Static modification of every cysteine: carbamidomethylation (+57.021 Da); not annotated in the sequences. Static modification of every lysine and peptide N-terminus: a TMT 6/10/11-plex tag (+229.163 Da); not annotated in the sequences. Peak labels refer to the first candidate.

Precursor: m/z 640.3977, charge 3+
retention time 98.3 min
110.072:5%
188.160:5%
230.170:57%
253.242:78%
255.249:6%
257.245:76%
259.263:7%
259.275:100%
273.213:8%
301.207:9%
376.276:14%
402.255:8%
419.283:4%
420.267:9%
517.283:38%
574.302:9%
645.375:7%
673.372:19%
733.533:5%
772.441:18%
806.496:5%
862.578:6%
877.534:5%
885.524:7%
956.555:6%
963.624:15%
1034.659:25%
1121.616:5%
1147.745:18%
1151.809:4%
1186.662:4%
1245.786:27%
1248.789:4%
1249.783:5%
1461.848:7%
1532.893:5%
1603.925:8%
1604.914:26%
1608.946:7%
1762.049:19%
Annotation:
y1 376.276
y2 733.533
y3 862.578
y4 963.624
y5 1034.659
y6 1147.745
b1 301.207
b2 402.255
b3 517.283
b4 574.302
b5 673.372
b6 772.441
b7 885.524
b8 956.555
b10 1186.662
a1 273.213
a5 645.375
tag ion 230.170
Putative peptide: ATN[+0.9840]GVVLATEKK
Conf.: firm, 99%
Modified residues: deamidation on N3; Elemental formula: C77[13C]12H154N17[15N]3O25; Calculated monoisotopic mass: 1918.1708 Da; Error: +0.3 ppm; Intensity explained: 40%; Bond coverage: 11 of 11; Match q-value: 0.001; Species: Mytilus galloprovincialis; Stretches of unproven order: none

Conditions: The sample material stems from Mytilus galloprovincialis. Digestion was done with trypsin. Acquisition instrument: LTQ Orbitrap Elite.